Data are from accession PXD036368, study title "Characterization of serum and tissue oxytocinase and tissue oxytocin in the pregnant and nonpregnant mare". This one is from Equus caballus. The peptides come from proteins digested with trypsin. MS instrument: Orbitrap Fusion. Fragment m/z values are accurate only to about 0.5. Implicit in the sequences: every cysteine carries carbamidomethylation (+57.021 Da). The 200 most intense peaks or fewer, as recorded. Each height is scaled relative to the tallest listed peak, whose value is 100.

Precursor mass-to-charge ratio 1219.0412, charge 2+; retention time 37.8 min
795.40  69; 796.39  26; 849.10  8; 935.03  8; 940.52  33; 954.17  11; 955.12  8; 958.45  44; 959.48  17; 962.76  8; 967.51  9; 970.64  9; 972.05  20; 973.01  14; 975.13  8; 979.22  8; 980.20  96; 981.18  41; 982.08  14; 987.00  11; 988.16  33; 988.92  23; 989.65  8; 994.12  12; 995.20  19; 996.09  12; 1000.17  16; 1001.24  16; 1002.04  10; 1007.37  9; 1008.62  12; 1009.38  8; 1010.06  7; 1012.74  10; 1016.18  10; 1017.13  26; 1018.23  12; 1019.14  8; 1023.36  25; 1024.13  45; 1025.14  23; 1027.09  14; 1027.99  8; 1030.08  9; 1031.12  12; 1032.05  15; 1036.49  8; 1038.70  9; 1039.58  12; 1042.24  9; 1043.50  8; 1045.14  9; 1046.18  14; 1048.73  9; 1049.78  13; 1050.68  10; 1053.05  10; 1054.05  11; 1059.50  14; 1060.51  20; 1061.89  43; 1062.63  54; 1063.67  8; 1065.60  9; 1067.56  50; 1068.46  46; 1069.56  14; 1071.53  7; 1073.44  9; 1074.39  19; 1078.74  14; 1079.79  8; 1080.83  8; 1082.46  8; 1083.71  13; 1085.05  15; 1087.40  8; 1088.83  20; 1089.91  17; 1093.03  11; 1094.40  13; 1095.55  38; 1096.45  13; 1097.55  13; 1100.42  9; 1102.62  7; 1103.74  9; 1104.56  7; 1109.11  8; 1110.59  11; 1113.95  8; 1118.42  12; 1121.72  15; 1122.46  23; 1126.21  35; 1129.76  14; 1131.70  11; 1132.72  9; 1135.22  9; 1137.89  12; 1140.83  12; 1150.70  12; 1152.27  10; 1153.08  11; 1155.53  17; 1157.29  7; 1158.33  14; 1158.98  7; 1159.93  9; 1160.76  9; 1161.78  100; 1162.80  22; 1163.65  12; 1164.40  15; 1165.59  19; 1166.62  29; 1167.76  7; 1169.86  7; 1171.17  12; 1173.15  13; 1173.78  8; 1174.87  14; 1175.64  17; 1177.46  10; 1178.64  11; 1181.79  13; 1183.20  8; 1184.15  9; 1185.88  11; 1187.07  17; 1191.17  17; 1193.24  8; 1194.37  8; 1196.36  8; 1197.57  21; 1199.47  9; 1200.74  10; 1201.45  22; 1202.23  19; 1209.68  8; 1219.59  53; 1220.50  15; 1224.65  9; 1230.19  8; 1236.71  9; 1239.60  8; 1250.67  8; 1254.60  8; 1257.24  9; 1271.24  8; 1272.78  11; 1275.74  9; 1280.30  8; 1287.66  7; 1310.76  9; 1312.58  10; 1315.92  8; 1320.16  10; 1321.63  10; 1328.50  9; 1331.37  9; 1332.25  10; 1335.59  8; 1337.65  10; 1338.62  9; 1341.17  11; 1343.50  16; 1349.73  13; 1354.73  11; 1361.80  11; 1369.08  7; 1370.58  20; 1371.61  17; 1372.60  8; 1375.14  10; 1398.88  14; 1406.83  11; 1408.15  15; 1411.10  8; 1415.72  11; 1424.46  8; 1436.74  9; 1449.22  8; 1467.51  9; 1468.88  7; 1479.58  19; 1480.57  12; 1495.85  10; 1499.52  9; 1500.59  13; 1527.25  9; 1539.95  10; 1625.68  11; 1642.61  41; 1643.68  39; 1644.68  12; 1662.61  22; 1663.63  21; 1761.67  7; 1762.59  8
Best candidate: DAGAPTYVYEFQHYPSFSSDR
Estimated probability: 99%
Modifications: none | Elemental formula: C111H149N27O36 | Monoisotopic mass: 2436.0659 Da | Precursor mass error: +0.8 ppm | Protein: Carboxylic ester hydrolase (LOC100051065, A0A3Q2LAR7) | Location: 437-457 | Species: Equus caballus | Precursor neutral mass: 2436.068 Da | Residues the ladder does not order: G3-A4, P5-Y7, Y9-E10, F11-Q12, P15-R21
Identified fragments:
* 795.40 = y7
* 796.39 = y7 M+1
* 958.45 = y8
* 959.48 = y8 M+1
* 1061.89 = y17^2
* 1067.56 = b10
* 1095.55 = y9
* 1096.45 = y9 M+1
* 1126.21 = y19^2
* 1161.78 = y20^2
* 1370.58 = y11
* 1371.61 = y11 M+1
* 1479.58 = b13
* 1480.57 = b13 M+1
* 1642.61 = b14
* 1643.68 = b14 M+1
* 1662.61 = y13
* 1663.63 = y13 M+1
* 1761.67 = y14
* 1762.59 = y14 M+1